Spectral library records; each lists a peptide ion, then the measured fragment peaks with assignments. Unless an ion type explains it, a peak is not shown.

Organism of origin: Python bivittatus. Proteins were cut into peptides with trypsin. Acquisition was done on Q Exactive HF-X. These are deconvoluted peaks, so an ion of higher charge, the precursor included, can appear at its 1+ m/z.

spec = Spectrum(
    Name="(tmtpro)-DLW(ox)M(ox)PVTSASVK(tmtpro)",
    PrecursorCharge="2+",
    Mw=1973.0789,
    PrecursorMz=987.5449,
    mz=[305.214, 420.241, 451.320, 533.325, 637.420, 735.399, 795.489, 818.437, 882.433, 896.538, 1092.658],
    intensity=[57, 69, 100, 40, 23, 41, 21, 25, 16, 25, 50],
    annotation=["tag ion", "b1", "y1", "b2", "y3", "b3", "y5", "b4-CH4SO", "b4", "y6", "y8"]
)
Probability: 90%

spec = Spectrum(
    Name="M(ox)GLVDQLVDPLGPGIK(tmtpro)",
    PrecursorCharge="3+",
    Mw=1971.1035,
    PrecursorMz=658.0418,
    mz=[155.081, 183.149, 205.064, 211.144, 212.103, 244.093, 268.166, 290.153, 305.214, 318.148, 325.187, 343.161, 357.176, 417.217, 451.320, 456.245, 532.243, 564.404, 621.426, 660.302, 709.389, 718.478, 775.500, 872.456, 985.636, 987.482],
    intensity=[33, 15, 10, 5, 16, 6, 14, 8, 5, 24, 5, 4, 6, 8, 100, 6, 6, 21, 40, 9, 4, 65, 32, 4, 8, 12],
    annotation=["internal GP", "internal PL-CO", "b2", "internal PL", "internal GPG", "internal DQ", "internal PLG", "a3", "tag ion", "b3", "internal LGPG", "internal VDQ", "internal DQL", "b4", "y1", "internal LVDQ", "b5", "y2", "y3", "b6", "b7-CH4SO", "y4", "y5", "b8", "y7", "b9"]
)
Probability: 99%

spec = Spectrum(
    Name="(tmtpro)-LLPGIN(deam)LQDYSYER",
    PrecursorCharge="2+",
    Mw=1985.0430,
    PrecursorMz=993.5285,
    mz=[136.076, 175.119, 305.214, 383.192, 390.303, 418.298, 503.388, 531.383, 554.257, 685.457, 717.320, 832.348, 913.568, 1073.489, 1188.518, 1269.734, 1358.621, 1438.648, 1455.675, 1568.758, 1986.049],
    intensity=[7, 17, 20, 3, 19, 71, 5, 54, 4, 4, 47, 4, 10, 39, 8, 5, 7, 3, 86, 22, 100],
    annotation=["Y immonium", "y1", "tag ion", "internal PGIN(deam)", "a1", "b1", "a2", "b2", "y4", "b4", "y5", "y6", "b6", "y8", "y9", "b9", "y11", "y12-NH3", "y12", "y13", "parent"]
)
Probability: 99%

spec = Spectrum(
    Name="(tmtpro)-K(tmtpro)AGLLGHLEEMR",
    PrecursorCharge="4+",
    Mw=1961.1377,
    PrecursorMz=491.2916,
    mz=[110.072, 158.092, 167.093, 175.119, 195.088, 251.150, 289.133, 305.215, 306.160, 308.172, 435.204, 546.235, 564.245, 677.329, 737.517, 814.387, 865.575, 871.410, 950.665, 978.659, 984.494, 1063.749, 1091.744, 1148.765, 1257.829, 1285.823, 1527.951],
    intensity=[100, 6, 9, 17, 8, 5, 7, 6, 37, 4, 15, 4, 40, 60, 5, 27, 33, 14, 25, 49, 5, 6, 27, 81, 15, 9, 4],
    annotation=["H immonium", "y1-NH3", "internal GH-CO", "y1", "internal GH", "internal HL", "y2-NH3", "tag ion", "y2", "internal LGH", "y3", "y4-H2O", "y4", "y5", "b1", "y6", "b3", "y7", "a4", "b4", "y8", "a5", "b5", "b6", "a7", "b7", "b9"]
)
Probability: 99%

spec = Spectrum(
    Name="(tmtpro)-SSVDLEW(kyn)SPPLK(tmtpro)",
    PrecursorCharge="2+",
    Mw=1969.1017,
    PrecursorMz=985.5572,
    mz=[305.214, 392.246, 451.320, 479.279, 550.352, 564.404, 578.347, 661.457, 693.374, 758.510, 806.458, 845.542, 935.501, 1018.590, 1125.575, 1164.659, 1184.613, 1194.596, 1212.607, 1277.743, 1519.796, 1970.115],
    intensity=[16, 9, 26, 7, 3, 3, 6, 18, 36, 100, 15, 16, 18, 3, 19, 4, 7, 12, 24, 5, 3, 41],
    annotation=["tag ion", "b1", "y1", "b2", "a3", "y2", "b3", "y3", "b4", "y4", "b5", "y5", "b6", "y6-NH3", "b7", "y7", "a8", "b8-H2O", "b8", "y8", "b11", "parent"]
)
Probability: 90%

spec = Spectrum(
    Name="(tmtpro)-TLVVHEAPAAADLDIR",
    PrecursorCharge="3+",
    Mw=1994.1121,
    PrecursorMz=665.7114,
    mz=[110.072, 141.102, 169.097, 175.119, 239.114, 240.134, 249.098, 267.109, 288.203, 305.214, 320.135, 338.146, 366.179, 406.262, 426.199, 492.296, 516.314, 519.346, 590.420, 618.415, 689.488, 702.378, 717.484, 773.415, 826.547, 844.452, 854.542, 941.505, 1012.543, 1054.622, 1123.576, 1141.585, 1278.644],
    intensity=[100, 4, 5, 14, 4, 4, 4, 11, 86, 4, 7, 4, 4, 8, 5, 17, 15, 23, 5, 60, 4, 4, 85, 7, 5, 11, 42, 28, 28, 19, 4, 16, 7],
    annotation=["H immonium", "internal AP-CO", "internal AP", "y1", "internal HE-CO", "internal APA", "internal HE-H2O", "internal HE", "y2", "tag ion", "internal HEA-H2O", "internal HEA", "internal VHE", "b1", "internal PAAAD", "b6++", "y4", "b2", "a3", "b3", "a4", "y6", "b4", "y7", "a5", "y8", "b5", "y9", "y10", "b7", "y11-H2O", "y11", "y12"]
)
Probability: 99%